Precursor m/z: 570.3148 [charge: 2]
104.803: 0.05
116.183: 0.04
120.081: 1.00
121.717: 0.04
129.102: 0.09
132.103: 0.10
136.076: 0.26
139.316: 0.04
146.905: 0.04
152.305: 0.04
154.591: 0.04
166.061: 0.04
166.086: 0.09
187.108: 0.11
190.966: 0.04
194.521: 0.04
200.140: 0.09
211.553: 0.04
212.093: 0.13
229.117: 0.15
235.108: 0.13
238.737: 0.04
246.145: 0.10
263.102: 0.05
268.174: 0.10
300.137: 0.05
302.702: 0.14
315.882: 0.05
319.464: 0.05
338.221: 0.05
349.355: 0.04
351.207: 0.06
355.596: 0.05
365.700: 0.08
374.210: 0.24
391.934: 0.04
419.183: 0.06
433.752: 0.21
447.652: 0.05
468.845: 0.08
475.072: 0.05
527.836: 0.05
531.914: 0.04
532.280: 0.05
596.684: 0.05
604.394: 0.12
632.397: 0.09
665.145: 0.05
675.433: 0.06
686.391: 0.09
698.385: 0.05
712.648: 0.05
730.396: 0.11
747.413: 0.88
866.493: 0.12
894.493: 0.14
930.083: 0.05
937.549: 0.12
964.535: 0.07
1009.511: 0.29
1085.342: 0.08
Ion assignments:
- 132.103: y1
- 246.145: y2
- 632.397: b5
- 747.413: b6
- 374.210: b6++
- 894.493: b7
- 229.117: y2-NH3
- 268.174: b2-NH3
- 730.396: b6-NH3
- 365.700: b6-NH3++
- 604.394: a5
- 866.493: a7
- 235.108: int FS
- 263.102: int DF
- 120.081: Imm-F
Possible peptides:
  KRFSLDFNL: 0.95
Mods: none
Elemental formula: C53H82N14O14
Precursor mass error: +1.4 ppm
Matched intensity: 51%
Bond coverage: 4 of 8
Order not fixed by the main ion series: K1-L5

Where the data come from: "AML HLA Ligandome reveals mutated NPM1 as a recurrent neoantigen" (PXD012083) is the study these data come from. Sample from Homo sapiens. The sample: material: peripheral blood mononuclear cells; clinical group: acute myeloid leukemia; extract: HLA-bound peptides (immunoprecipitation). Which protease was used? None; the peptides were measured undigested. Fragmented by HCD.